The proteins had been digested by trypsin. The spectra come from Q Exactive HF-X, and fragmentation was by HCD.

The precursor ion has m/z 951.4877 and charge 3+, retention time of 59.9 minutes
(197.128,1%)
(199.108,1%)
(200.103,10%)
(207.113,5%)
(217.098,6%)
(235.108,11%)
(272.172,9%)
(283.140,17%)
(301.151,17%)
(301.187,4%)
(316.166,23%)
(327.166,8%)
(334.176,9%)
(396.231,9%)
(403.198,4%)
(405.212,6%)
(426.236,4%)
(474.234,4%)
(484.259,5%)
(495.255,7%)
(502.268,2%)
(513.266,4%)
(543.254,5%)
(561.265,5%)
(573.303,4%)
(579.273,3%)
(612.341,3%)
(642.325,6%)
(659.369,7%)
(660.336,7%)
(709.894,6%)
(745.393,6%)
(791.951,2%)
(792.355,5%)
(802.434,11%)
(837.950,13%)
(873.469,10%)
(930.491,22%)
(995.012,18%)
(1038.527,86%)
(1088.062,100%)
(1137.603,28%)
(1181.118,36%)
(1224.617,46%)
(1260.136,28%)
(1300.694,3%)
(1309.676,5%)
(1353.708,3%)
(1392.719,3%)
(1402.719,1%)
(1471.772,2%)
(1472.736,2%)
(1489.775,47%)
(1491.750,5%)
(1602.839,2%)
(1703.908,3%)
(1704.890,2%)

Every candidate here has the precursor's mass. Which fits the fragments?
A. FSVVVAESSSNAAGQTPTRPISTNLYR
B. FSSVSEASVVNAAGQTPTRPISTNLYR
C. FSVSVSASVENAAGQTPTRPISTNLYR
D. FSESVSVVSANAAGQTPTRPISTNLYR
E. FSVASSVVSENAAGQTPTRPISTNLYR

Best fit: E
Totals of matched b and y ions: 10 for A, 8 for B, 12 for C, 8 for D and 18 for E.

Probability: 99%
What each peak is: 199.11 (internal-TP), 200.10 (internal-AAG), 207.11 (a2), 217.10 (b2-H2O), 235.11 (b2), 316.17 (b3-H2O), 327.17 (internal-QTP), 334.18 (b3), 405.21 (b4), 474.23 (b5-H2O), 513.27 (internal-PISTN), 561.27 (b6-H2O), 579.27 (b6), 659.37 (y11²⁺), 660.34 (b7-H2O), 709.89 (y12²⁺), 802.43 (y14²⁺), 837.95 (y15²⁺), 873.47 (y16²⁺), 930.49 (y17²⁺), 995.01 (y18²⁺), 1038.53 (y19²⁺), 1088.06 (y20²⁺), 1137.60 (y21²⁺), 1181.12 (y22²⁺), 1224.62 (y23²⁺), 1260.14 (y24²⁺), 1300.69 (y11-NH3), 1309.68 (y25²⁺)